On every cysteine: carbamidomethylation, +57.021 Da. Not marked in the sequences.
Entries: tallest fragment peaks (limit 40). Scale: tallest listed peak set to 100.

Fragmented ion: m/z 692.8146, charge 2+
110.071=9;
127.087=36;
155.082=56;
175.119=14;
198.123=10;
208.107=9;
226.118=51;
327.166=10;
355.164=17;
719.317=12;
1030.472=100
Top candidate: GPAEPVDDEAGEAK
Confidence: high, 90%
PTMs: none; Molecular formula: C57H89N15O25; Theoretical neutral mass: 1383.6154 Da; Mass error: -0.5 ppm; Backbone bonds with an ion: 4 of 13; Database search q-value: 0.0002; Protein: RNA polymerase sigma factor RpoD (rpoD, P52324); Organism: Caulobacter vibrioides; Precursor neutral mass: 1383.615 Da; Specificity: one end was not made by the enzyme; Residues the ladder does not order: G1-P2, P5-D7, D8-K14
Annotated peaks: a2 (127.087), b2 (155.082), a3 (198.123), b3-H2O (208.107), b3 (226.118), a4 (327.166), b4 (355.164), y7 (719.317), y10 (1030.472)

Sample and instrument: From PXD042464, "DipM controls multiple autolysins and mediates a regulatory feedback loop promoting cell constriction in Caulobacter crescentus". The sample analysed here came from Caulobacter vibrioides. Recorded for this sample: strain: NA1000 derivative; material: cells; extract: anti-FLAG co-immunoprecipitation after formaldehyde crosslinking. Proteolysis: trypsin. Spectra were acquired by HCD fragmentation; the instrument was Q Exactive Plus.